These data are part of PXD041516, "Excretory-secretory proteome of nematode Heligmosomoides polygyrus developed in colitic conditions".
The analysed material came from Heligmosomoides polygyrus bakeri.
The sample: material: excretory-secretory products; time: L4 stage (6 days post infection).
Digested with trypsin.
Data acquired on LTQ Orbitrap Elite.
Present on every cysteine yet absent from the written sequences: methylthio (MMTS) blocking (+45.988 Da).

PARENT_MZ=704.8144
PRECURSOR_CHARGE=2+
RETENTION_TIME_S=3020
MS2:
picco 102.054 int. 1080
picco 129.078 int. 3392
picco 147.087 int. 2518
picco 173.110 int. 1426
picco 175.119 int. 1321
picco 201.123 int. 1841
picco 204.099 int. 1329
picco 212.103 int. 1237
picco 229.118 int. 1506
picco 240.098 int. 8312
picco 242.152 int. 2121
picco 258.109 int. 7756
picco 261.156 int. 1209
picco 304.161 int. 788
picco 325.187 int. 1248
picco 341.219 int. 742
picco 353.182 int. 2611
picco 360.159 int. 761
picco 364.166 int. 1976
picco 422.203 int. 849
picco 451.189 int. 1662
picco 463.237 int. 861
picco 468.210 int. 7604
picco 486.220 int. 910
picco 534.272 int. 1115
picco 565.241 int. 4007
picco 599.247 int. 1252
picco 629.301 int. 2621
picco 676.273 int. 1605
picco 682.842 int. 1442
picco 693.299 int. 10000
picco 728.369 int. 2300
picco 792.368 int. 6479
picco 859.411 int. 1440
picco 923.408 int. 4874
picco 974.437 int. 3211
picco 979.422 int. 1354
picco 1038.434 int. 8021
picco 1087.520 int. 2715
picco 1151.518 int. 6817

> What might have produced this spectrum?
EQLDMVQNM[Oxidation]ER
Reliability: very strong

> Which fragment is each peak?
ion	m/z
a1	102.054
y1	175.119
LD-28 internal	201.123
LD internal	229.118
b2-18	240.098
QL internal	242.152
b2	258.109
y2	304.161
b3-18	353.182
LDM internal	360.159
b4-18	468.210
b4	486.220
y4	565.241
b5-18	599.247
y5-64	629.301
y5-17	676.273
y5	693.299
y6-64	728.369
y6	792.368
y7-64	859.411
y7	923.408
y8-64	974.437
y8	1038.434
y9-64	1087.520
y9	1151.518

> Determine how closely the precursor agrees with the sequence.
Expected m/z 704.8134; deviation +1.4 ppm.

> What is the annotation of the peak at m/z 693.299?
The peak at m/z 693.299 is assigned to y5, which represents the last 5 residues (QNMER), charge 1+.

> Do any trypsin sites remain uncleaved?
None were missed.